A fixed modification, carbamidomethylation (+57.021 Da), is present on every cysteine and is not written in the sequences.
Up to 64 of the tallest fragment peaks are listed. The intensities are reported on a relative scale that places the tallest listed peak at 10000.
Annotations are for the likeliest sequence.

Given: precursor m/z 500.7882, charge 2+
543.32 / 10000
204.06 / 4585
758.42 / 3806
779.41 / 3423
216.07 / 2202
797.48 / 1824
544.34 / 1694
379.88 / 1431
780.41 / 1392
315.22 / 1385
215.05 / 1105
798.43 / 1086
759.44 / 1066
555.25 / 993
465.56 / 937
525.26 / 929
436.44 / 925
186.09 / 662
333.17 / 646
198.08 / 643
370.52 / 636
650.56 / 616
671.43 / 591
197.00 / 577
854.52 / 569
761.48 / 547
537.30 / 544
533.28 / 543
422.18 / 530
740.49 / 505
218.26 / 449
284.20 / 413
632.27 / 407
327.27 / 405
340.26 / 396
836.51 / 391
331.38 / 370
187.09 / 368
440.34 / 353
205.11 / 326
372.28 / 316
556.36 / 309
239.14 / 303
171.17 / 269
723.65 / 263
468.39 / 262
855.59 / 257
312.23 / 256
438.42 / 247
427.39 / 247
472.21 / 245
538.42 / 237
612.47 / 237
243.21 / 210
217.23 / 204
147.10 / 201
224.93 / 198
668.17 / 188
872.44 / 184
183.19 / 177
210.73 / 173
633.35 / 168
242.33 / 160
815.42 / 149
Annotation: 147.10 [y_1 +K], 204.06 [y_2 +G], 333.17 [y_3 +E], 543.32 [y_5 +PI], 671.43 [y_6 +K], 758.42 [y_7 +S], 379.88 [y_7²⁺], 436.44 [y_8²⁺ +I], 243.21 [b_2 +EI], 555.25 [b_5 +SKP], 797.48 [b_7 +IE], 186.09 [y_2-H2O], 315.22 [y_3-H2O], 525.26 [y_5-H2O], 740.49 [y_7-H2O], 312.23 [b_3-H2O], 440.34 [b_4-H2O], 537.30 [b_5-H2O], 779.41 [b_7-H2O], 836.51 [b_8-H2O], 215.05 [a_2], 544.34 [y_5+i], 556.36 [b_5+i], 759.44 [y_7+i], 798.43 [b_7+i]
Match: EISKPIEGK
Match confidence: 99%
Mods: none | Calculated monoisotopic mass: 999.5601 Da | Precursor error: +1.8 ppm | Intensity explained: 70% | Cleavages seen: 8 of 8 | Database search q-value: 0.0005 | Measured neutral mass: 999.562 Da

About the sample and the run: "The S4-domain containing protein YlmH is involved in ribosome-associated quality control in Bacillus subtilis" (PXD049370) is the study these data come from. Species of origin: Bacillus subtilis subsp. subtilis str. 168. Conditions of this sample: strain: 168; material: cells; medium: LB; extract: anti-FLAG affinity pull-down, in-gel tryptic digest. Enzyme used for proteolysis: trypsin. The experiment used Q Exactive Plus as its mass spectrometer. MS2 resolution: low (0.5 m/z tolerance).